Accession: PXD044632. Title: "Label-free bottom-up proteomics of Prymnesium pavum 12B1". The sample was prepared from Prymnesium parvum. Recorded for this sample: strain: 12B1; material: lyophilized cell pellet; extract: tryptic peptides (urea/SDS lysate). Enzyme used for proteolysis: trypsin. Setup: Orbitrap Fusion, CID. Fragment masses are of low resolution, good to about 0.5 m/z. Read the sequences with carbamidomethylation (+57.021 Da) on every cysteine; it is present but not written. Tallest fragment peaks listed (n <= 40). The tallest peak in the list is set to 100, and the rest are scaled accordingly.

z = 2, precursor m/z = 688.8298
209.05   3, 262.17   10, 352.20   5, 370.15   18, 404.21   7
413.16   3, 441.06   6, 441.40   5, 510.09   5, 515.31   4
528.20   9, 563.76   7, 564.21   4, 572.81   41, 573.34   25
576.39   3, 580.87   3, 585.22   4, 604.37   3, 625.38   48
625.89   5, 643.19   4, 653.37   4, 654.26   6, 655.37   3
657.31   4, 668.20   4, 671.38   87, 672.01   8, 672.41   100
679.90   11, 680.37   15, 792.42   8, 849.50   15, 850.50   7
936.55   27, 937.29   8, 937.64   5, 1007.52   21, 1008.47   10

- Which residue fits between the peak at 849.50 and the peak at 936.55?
  That is a gap of 87.05, so it matches serine (S) (residue mass 87.03).

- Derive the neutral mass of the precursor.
  Neutral mass = 2 × (m/z − 1.00728) = 1375.645 Da.

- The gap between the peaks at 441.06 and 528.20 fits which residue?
  The peaks are 87.14 apart, matching serine (S) with residue mass 87.03.

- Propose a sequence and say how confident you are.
  TMHASGTSSISAAR
Est. probability: 0.99

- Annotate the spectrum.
  - b3-H2O, 352.20
- b3, 370.15
- y4, 404.21
- a4, 413.16
- b4, 441.06
- b5-H2O, 510.09
- b5, 528.20
- y12^2+, 572.81
- b6, 585.22
- y6, 604.37
- b7-H2O, 668.20
- p-H2O^2+, 679.90
- y8, 792.42
- y9, 849.50
- y9 isotope, 850.50
- y10, 936.55
- y11, 1007.52
- y11 isotope, 1008.47

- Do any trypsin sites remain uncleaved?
  No, none.

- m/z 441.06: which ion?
  At m/z 441.06: b4, corresponding to the first 4 residues (TMHA), charge 1+.

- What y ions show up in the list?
  y4, y6, y8, y9, y10, y11 and y12.

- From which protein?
  formate C-acetyltransferase (AB1Y20_021659, A0AB34JJA9), residues 749 to 762.